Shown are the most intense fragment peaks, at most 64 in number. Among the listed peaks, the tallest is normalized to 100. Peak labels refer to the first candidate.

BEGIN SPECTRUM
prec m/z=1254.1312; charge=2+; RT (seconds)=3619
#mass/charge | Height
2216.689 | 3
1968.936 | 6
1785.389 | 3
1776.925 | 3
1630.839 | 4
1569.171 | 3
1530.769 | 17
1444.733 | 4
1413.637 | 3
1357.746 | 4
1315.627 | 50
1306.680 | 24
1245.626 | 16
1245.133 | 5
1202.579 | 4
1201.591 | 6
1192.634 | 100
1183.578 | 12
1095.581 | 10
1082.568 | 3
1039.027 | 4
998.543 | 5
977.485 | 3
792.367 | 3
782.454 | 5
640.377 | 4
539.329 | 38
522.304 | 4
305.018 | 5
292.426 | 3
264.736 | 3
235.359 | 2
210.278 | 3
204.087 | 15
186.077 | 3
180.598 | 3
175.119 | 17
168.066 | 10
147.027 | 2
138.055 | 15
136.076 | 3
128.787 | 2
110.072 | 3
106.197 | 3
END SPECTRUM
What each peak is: 110.072 H immonium, 175.119 y1, 522.304 y5-NH3, 539.329 y5, 640.377 y6, 782.454 y8, 977.485 b10, 998.543 y10, 1095.581 y11, 1183.578 b12-H2O, 1192.634 y12, 1201.591 b12, 1245.133 p-H2O²⁺, 1245.626 p-NH3²⁺, 1306.680 y13, 1315.627 b13, 1530.769 y15, 1776.925 y17, 1968.936 b20
Best match: GSISSGLEFVSHNPPSEAATPPVAR
Probability correct: 90%
Molecular formula: C109H171N31O37 | Calculated monoisotopic mass: 2506.2452 Da | Error: +1.0 ppm | Bonds covered: 10 of 24 | Protein's organism: Homo sapiens | Order taken from the database: G1-E8, F9-V10, S11-H12, S16-E17, P21-A24

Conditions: Organism: Homo sapiens. The sample: material: kidney tissue; method: LC-MS/MS, Q Exactive HF. Cleavage enzyme: trypsin. Which fragmentation method? HCD.